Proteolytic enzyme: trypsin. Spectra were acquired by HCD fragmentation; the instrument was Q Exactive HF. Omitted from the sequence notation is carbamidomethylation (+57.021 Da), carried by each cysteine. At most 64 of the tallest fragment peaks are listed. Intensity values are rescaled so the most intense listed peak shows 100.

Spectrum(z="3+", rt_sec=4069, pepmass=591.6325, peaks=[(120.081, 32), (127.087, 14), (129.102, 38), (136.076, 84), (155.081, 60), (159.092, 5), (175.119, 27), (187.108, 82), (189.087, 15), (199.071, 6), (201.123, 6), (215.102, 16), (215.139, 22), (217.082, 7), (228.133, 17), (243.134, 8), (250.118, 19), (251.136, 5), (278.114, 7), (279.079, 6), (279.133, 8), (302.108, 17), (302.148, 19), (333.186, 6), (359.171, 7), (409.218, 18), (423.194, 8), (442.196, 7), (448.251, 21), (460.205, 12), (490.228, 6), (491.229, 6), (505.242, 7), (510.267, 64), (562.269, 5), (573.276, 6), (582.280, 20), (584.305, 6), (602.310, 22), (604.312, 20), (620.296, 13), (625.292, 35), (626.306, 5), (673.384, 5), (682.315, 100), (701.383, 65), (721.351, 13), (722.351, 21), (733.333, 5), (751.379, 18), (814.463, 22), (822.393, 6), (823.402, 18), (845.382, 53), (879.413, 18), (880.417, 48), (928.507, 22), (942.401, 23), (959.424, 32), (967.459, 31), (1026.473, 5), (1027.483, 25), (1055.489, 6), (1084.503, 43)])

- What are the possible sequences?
  LKGDTSVLNYGDTSFR (prob. 98%)

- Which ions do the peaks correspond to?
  [(682.32, "y6"), (136.08, "immonium Y"), (187.11, "internal SV"), (701.38, "b7"), (510.27, "y4"), (845.38, "y7"), (625.29, "y5"), (959.42, "y8"), (120.08, "immonium F"), (175.12, "y1"), (942.40, "y8-NH3"), (814.46, "b8"), (602.31, "b6"), (928.51, "b9"), (250.12, "internal NY-CO"), (409.22, "y3"), (228.13, "internal LN"), (189.09, "internal TS"), (423.19, "y7^2"), (217.08, "internal DT"), (278.11, "internal NY"), (199.07, "internal DT-H2O"), (584.31, "b6-H2O"), (1055.49, "y9-NH3"), (673.38, "a7")]

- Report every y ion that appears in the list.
  y1, y3, y4, y5, y6, y7 and y8.

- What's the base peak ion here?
  m/z 682.315 is assigned as y6, that is, the last 6 residues (GDTSFR), charge 1+.